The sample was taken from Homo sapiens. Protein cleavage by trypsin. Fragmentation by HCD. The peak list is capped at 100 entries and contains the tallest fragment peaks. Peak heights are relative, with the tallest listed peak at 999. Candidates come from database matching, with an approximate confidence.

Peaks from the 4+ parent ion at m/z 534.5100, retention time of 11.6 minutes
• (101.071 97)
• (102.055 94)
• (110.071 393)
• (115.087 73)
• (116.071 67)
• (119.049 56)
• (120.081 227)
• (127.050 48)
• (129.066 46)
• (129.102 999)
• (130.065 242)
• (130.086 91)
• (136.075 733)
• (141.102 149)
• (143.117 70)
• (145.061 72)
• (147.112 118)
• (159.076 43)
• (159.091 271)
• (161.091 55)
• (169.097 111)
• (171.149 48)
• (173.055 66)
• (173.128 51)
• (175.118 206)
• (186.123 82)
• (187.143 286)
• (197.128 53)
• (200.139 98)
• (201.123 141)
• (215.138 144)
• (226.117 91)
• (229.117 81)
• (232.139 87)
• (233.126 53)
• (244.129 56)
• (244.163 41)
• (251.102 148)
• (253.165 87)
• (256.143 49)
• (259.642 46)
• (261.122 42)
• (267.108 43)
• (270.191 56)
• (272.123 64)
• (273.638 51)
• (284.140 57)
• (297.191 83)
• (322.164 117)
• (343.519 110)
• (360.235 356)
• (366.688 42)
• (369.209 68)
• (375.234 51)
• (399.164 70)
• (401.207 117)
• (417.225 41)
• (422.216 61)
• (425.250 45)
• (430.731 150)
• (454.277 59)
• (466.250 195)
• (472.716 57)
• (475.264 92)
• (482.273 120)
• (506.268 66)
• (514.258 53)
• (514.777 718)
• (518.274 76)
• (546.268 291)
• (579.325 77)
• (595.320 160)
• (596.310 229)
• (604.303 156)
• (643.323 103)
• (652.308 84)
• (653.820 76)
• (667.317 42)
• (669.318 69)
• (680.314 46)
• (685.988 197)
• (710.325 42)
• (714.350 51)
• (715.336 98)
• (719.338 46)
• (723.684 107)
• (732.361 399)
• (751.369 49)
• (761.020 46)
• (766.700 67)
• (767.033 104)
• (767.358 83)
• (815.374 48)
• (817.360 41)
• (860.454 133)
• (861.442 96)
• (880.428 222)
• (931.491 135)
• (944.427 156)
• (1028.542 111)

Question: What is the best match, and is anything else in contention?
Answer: IRM[Oxidation]EPWDYPAKQEDKGR
Certainty: 90%

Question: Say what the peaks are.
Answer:
mz,ion
101.071,imm Q
102.055,imm E
136.075,imm Y
141.102,int(PA-CO)
159.091,y4³⁺
169.097,int(PA)
175.118,y1
186.123,int(KG)
200.139,int(AK)
232.139,y2
233.126,int(YP-CO)
244.129,int(DK)
253.165,b2-NH3
256.143,int(PW-CO)
261.122,int(YP)
270.191,b2
273.638,b4²⁺
284.140,int(PW)
297.191,int(PAK)
322.164,b5²⁺
343.519,y9³⁺
360.235,y3
366.688,y6²⁺
399.164,int(PWD)
417.225,b3
422.216,y7-NH3²⁺
425.250,int(PAKQ)
430.731,y7²⁺
466.250,y8²⁺
472.716,b7²⁺
475.264,y4
482.273,b4-CH4SO
514.777,y9²⁺
518.274,a4
546.268,b4
579.325,b5-CH4SO
596.310,y10²⁺
604.303,y5
643.323,b5
653.820,y11²⁺
669.318,int(PAKQED)
714.350,y6-H2O
715.336,y6-NH3
732.361,y6
860.454,y7
880.428,b7-CH4SO
931.491,y8
944.427,b7
1028.542,y9

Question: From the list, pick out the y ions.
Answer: y1, y2, y3, y4, y5, y6, y7, y8, y9, y10 and y11.

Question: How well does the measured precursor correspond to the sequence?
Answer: The computed m/z is 534.5139; the error is therefore -7.3 ppm.

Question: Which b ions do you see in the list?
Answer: b2, b3, b4, b5 and b7.

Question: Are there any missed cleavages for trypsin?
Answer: The sequence shows 3: after R2, K11 and K15.